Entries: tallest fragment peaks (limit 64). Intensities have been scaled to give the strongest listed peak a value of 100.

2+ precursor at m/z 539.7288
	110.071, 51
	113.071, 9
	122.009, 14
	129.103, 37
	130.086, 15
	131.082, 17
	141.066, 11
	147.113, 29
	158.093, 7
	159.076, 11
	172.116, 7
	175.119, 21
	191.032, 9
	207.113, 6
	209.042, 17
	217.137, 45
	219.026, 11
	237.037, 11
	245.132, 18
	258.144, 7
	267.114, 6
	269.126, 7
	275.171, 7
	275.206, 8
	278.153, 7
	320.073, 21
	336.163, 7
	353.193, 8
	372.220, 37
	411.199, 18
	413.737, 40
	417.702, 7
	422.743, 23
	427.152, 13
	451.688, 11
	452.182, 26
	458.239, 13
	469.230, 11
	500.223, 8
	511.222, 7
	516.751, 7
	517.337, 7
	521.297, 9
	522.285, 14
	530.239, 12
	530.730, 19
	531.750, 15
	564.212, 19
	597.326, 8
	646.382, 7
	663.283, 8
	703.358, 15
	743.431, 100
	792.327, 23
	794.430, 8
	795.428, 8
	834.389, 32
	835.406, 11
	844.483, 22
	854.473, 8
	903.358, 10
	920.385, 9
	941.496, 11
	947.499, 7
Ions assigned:
mz,ion
110.07,imm. H
129.10,y(1)-H2O
147.11,y(1)
452.18,y(7)-NH3^2
792.33,y(6)
564.21,y(4)
530.73,prec-H2O^2
131.08,a(2)
130.09,y(1)-NH3
427.15,y(3)
451.69,y(7)-H2O^2
141.07,b(2)-H2O
159.08,b(2)
903.36,y(7)-NH3
920.39,y(7)
663.28,y(5)
278.15,y(2)
269.13,b(3)-H2O
511.22,y(8)^2
Match: GTQEVHC(mmts)MK
How sure: 0.99
Mods: methylthio (MMTS) blocking on C7; Molecular formula: C42H71N13O14S3; Monoisotopic mass: 1077.4406 Da; Precursor error: +2.3 ppm; Share of listed intensity explained: 32%; Bonds covered: 8 of 8; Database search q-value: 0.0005; Precursor neutral mass: 1077.443 Da; Order not fixed by the main ion series: none

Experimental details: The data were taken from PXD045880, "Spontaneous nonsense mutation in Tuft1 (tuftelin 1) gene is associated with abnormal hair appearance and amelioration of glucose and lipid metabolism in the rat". The biological material was derived from Rattus norvegicus. Liver powder solubilised in 1% SDS, reduced with TCEP, alkylated with MMTS, SP4 cleanup, Lys-C/trypsin digestion, C18 desalting; 50 cm C18 nanoLC, 120 min gradient, Orbitrap Exploris 480 DDA with FAIMS (-40/-60 V). Sample details: strain: BXH6 recombinant inbred; material: liver; genotype: Tuft1 nonsense mutant. Cleaved with trypsin. Fragmentation was carried out by HCD, with Orbitrap Exploris 480 as the instrument.